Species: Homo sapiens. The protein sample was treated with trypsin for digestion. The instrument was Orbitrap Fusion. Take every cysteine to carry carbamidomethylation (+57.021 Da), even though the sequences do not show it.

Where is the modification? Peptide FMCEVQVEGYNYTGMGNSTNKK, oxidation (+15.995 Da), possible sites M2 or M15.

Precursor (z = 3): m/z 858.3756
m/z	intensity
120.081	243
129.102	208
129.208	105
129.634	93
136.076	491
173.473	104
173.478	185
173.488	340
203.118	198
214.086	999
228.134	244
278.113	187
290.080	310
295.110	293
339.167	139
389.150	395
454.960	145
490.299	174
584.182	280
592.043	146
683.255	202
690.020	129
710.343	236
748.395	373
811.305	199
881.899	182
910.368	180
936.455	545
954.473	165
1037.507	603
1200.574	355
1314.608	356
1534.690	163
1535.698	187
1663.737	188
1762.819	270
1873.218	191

When tested against y(9) at 936.455, y(10) at 1037.507 and y(12) at 1314.608, the placement at M2 holds and the placement at M15 does not. M2 is the modified position, so the peptide reads FM[Oxidation]CEVQVEGYNYTGMGNSTNKK.

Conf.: firm
Peak identities: Imm-F = 120.081, y(1)-H2O = 129.102, Imm-Y = 136.076, int(VQ) = 228.134, int(YN) = 278.113, int(CE) = 290.080, b(2) = 295.110, int(CEV) = 389.150, y(4) = 490.299, b(4) = 584.182, b(5) = 683.255, y(7) = 748.395, b(6) = 811.305, y(16) 2+ = 881.899, b(7) = 910.368, y(9) = 936.455, y(10) = 1037.507, y(11) = 1200.574, y(12) = 1314.608, y(14) = 1534.690, y(14) isotope = 1535.698, y(15) = 1663.737, y(16) = 1762.819